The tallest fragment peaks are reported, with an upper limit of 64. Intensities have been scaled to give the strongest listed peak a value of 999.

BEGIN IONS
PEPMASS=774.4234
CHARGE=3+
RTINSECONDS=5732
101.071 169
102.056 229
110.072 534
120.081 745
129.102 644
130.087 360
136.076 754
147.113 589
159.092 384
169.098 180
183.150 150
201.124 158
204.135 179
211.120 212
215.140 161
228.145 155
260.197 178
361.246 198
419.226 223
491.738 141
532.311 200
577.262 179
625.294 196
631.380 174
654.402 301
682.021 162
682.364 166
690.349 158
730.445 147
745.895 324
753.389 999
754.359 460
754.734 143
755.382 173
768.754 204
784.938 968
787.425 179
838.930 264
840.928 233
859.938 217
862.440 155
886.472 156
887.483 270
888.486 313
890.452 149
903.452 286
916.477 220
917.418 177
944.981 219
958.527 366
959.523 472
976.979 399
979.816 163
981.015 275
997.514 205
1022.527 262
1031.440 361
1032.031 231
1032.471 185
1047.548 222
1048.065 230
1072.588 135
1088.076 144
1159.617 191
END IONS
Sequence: ARPALEDLRHSLMPMLETLK 0.90
Modifications: none
Molecular formula: C101H173N29O29S2
Precursor mass error: +3.8 ppm
Share of listed intensity explained: 40%
Backbone bonds with an ion: 9 of 19
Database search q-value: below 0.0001
Protein: Apolipoprotein A-I (Apoa1, Q00623)
Residues: 228-247
Species: Mus musculus
Residues the ladder does not order: A1-R2, P3-D7, L8-H10, S11-M13, P14-M15
Fragment assignments:
* 147.11 = y1 +K
* 260.20 = y2 +L
* 361.25 = y3 +T
* 784.94 = y13²⁺
* 1047.55 = y18²⁺
* 228.15 = b2 +AR
* 753.39 = b7
* 1159.62 = b10 +LRH
* 745.90 = b13²⁺ +SLM
* 859.94 = b15²⁺ +PM
* 916.48 = b16²⁺ +L
* 981.02 = b17²⁺ +E
* 1088.08 = b19²⁺ +TL
* 129.10 = y1-H2O
* 130.09 = y1-NH3
* 211.12 = b2-NH3
* 1022.53 = b18-H2O²⁺
* 768.75 = prec-NH3³⁺
* 102.06 = imm(E)
* 110.07 = imm(H)

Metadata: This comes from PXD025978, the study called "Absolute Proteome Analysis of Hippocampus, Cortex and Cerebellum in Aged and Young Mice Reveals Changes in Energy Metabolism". Sample from Mus musculus. Recorded for this sample: strain: C57BL/10J; extract: SDS lysate, MED FASP LysC and trypsin digest. Protein cleavage by trypsin. Acquisition details: instrument Q Exactive HF, fragmentation HCD.